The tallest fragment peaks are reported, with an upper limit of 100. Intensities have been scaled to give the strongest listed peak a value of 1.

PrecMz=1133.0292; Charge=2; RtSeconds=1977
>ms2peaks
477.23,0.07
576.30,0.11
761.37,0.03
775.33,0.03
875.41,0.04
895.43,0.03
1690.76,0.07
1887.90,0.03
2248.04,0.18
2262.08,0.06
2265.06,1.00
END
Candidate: YDVVVNANQNPGTYWIHM[+15.9949]K - medium, 65%; alternatively YDVVVNANQNP[+15.9949]GTYWIHMK - very low, 20%; alternatively anything else - very low, 15%
Positional isomers that this scan does not fully resolve.
Fragment matches (top candidate):
* 477.23 = b4
* 576.30 = b5
* 761.37 = b7
* 875.41 = b8
* 1887.90 = y16
* 2265.06 = precursor

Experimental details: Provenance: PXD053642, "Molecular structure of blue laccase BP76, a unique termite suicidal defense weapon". The sample under study is from Neocapritermes taracua. Recorded for this sample: material: purified blue laccase BP76 protein; extract: LysC and trypsin digest. Peptides were generated by digestion with trypsin. Spectrometer: timsTOF SCP.